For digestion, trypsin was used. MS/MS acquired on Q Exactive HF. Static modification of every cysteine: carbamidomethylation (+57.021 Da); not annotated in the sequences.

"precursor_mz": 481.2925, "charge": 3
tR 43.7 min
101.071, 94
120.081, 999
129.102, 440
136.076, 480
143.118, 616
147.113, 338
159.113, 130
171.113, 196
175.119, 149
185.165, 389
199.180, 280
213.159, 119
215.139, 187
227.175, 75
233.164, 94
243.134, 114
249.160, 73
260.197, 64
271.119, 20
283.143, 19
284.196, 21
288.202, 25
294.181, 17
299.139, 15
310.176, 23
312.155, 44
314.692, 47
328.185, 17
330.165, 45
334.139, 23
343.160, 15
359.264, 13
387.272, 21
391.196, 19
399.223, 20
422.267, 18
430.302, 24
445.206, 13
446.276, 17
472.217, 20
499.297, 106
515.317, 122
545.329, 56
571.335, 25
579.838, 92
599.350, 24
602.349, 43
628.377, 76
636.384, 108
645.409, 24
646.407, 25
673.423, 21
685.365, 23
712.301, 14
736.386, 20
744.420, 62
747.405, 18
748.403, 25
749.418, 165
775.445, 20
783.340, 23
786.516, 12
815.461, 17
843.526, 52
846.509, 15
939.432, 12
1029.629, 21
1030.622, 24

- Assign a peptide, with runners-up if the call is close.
  AVLESVGIKDVLAK
Chance of being right: 98%

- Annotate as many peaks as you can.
  - 129.102: y1-H2O
- 143.118: a2
- 147.113: y1
- 171.113: b2
- 284.196: b3
- 312.155: int. LES-H2O
- 328.185: int. DVL
- 330.165: int. LES
- 399.223: int. DVLA
- 422.267: y8(2+)
- 430.302: y4
- 515.317: y10(2+)
- 545.329: y5
- 579.838: y11(2+)
- 636.384: y12(2+)
- 673.423: y6
- 843.526: y8
- 1029.629: y10

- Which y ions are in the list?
  y1, y4, y5, y6, y8, y10, y11 and y12.

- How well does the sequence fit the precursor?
  The computed m/z is 481.2923; the error is therefore +0.3 ppm.

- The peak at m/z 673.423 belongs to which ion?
  The peak at m/z 673.423 is y6: the last 6 residues (KDVLAK), charge 1+.